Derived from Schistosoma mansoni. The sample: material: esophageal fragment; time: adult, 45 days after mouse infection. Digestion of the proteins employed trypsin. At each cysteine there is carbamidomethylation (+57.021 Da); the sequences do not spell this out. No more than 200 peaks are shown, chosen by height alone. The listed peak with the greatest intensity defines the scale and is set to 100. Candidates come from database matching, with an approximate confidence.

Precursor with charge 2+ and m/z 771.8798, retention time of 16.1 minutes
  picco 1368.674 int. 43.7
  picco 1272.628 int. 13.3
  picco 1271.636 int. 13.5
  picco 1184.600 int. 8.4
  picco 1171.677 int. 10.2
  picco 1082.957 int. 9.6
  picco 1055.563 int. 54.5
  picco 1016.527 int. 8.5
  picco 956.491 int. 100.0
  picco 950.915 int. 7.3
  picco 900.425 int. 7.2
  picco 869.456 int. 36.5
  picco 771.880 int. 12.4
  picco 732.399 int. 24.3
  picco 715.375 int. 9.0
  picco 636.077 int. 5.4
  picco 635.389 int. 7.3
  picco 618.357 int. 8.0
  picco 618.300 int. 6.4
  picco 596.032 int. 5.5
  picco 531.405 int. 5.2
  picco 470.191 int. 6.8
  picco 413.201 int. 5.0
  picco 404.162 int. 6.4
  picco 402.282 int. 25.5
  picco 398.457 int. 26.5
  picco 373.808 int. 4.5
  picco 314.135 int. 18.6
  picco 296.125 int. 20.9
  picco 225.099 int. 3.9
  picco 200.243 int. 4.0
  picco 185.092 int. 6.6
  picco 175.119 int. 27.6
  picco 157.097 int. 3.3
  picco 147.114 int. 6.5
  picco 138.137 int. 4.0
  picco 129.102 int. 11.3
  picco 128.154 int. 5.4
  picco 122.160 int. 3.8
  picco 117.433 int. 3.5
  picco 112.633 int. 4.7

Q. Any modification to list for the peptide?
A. Negative.

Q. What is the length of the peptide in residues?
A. 14 residues.

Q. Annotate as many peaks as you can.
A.
ion	m/z
y1	175.119
y3	402.282
y5	618.357
y6	732.399
y7	869.456
y8	956.491
y9	1055.563
y10	1184.600
y11	1271.636
y12	1368.674
y6-NH3	715.375
b5-H2O	470.191
precursor²⁺	771.880
internal-SP-CO	157.097
internal-SP	185.092
internal-SH	225.099
internal-PSE-H2O	296.125
internal-PSE	314.135
internal-PSEV	413.201

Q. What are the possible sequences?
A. SSPSEVSHNTDVKR (0.99)

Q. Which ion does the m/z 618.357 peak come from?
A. m/z 618.357 corresponds to y5, i.e. the last 5 residues (TDVKR), charge 1+.

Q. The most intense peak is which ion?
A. m/z: 956.491 | Ion: y8 | Description: the last 8 residues (SHNTDVKR), charge 1+

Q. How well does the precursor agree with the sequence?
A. Error +1.1 ppm vs. calculated m/z 771.8790.

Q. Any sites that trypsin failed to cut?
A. The peptide has 1, after K13.